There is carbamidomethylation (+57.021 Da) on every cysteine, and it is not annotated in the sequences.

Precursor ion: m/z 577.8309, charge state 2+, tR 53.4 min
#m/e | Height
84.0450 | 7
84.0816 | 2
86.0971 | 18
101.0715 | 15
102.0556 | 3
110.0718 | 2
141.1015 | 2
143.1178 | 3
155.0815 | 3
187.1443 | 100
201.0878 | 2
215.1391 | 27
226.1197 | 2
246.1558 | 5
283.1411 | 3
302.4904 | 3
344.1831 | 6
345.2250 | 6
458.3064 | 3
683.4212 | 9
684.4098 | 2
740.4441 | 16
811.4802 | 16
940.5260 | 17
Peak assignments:
imm. E-H2O 84.05
imm. L/I 86.10
imm. Q 101.07
imm. E 102.06
int. GP 155.08
a2 187.14
int. EA 201.09
b2 215.14
int. PQ 226.12
y2 246.16
int. GPQ 283.14
b3 344.18
y3 345.23
y4 458.31
y6 683.42
y7 740.44
y8 811.48
y9 940.53
Ranked matches:
- TLEAGPQLVRA	99%
Modifications: none
Intensity explained: 95%
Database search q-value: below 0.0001
Order not fixed by the main ion series: T1-L2, P6-Q7, R10-A11

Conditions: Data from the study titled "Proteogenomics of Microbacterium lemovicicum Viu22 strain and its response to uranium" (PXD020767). The biological source of the sample is Microbacterium sp. LEw-1055. Conditions of this sample: strain: Viu22. Protease used: trypsin. Instrument: Q Exactive HF.